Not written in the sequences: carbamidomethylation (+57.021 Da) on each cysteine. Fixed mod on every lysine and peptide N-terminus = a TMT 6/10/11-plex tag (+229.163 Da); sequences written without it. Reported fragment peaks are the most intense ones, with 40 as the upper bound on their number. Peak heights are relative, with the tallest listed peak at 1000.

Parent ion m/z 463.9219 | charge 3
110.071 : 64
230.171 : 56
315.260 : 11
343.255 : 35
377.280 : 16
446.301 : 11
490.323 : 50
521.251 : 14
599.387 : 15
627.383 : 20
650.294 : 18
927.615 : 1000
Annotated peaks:
  110.071 immonium H
  230.171 intact tag
  315.260 a1
  343.255 b1
  490.323 b2
  521.251 y4
  599.387 a3
  627.383 b3
  650.294 y5
Sequences that fit:
1. IFHLEVCSR (99%)
Molecular formula: C59[13C]4H101N16[15N]O16S | Calculated monoisotopic mass: 1388.7437 Da | Precursor error: +0.1 ppm | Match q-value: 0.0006 | Residues the ladder does not order: V6-R9

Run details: The sample derives from Homo sapiens. Experimental condition: strain: iPSC line with NKX2-1 GFP and SFTPC tdTomato reporters; material: iPSC-derived alveolar epithelial type 2 cells; genotype: doxycycline-inducible KRAS G12D in AAVS1; extract: whole proteome; tmt mix: doxycycline vs vehicle. The proteins had been digested by trypsin. These spectra were measured on Q Exactive HF-X. Fragment m/z values are singly charged equivalents where a charge could be assigned, and as recorded otherwise.